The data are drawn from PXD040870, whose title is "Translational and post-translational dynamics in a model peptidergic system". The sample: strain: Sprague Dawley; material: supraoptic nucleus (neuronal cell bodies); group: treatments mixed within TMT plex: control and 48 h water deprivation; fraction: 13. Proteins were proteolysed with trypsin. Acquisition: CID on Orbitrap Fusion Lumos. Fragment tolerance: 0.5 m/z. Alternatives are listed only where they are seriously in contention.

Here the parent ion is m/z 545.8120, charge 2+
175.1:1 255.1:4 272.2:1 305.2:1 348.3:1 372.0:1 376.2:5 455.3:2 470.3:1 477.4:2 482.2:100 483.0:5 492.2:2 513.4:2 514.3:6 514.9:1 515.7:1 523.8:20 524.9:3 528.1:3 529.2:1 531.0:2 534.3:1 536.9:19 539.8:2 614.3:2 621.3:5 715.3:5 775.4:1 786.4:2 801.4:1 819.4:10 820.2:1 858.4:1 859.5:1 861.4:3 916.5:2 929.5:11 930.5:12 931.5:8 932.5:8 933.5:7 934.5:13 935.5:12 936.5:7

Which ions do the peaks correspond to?
715.3,y7
376.2,b1
621.3,b4
819.4,b6
255.1,y2-NH3
536.9,precursor-H2O++
820.2,b6 isotope

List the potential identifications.
(tmtpro)-ATGSPTPR 0.99

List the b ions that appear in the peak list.
b1, b4 and b6.

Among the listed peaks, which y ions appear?
y7.

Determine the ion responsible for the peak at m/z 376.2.
At m/z 376.2: b1, corresponding to the first residue (A), charge 1+.